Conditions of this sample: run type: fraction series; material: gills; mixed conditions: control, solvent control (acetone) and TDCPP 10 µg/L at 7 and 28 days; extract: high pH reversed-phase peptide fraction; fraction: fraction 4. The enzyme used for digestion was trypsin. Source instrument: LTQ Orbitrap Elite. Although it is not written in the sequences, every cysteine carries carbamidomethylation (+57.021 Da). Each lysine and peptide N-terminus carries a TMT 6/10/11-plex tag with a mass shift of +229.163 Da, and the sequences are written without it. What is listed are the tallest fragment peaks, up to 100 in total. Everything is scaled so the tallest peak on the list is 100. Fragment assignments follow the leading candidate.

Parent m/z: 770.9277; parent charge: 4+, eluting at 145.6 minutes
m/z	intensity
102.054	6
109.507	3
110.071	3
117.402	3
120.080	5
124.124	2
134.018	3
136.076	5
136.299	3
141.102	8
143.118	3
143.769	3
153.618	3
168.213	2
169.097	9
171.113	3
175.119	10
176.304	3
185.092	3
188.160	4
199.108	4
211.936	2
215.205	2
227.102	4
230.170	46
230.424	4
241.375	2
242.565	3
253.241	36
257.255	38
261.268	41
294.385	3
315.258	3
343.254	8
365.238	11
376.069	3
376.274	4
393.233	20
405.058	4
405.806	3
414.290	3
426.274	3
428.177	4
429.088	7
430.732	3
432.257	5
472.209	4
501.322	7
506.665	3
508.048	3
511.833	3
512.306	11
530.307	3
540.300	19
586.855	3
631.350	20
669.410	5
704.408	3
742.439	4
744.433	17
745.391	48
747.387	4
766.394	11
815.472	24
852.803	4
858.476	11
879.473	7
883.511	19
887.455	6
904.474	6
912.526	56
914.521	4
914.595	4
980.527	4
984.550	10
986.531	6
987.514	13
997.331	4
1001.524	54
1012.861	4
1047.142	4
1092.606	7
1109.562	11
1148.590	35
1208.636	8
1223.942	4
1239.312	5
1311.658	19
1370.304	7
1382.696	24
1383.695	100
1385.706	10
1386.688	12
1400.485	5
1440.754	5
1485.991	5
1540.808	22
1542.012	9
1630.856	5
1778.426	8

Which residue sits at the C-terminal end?
Arginine (R).

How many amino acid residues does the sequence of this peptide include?
It contains 24 residues.

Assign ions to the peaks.
mz,ion
102.054,E immonium
175.119,y1
230.170,cleaved tag
315.258,a1
343.254,b1
414.290,b2
501.322,b3
530.307,y4
631.350,y5
669.410,internal-PKVD
744.433,y6
745.391,b5
815.472,y7
858.476,b6
883.511,internal-PKVDVD
912.526,y8
987.514,b7
1092.606,y10-H2O
1208.636,y11-NH3

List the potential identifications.
IASEDIETPKVDVDPTPALTVQQR [almost certain]
Further peaks fit a co-eluting peptide: YFPEITEVASR [z=2] - y4 432.257, b2 540.300, b4 766.394, b5 879.473, y8 904.474, b6 980.527, y9 1001.524, b7 1109.562, y10 1148.590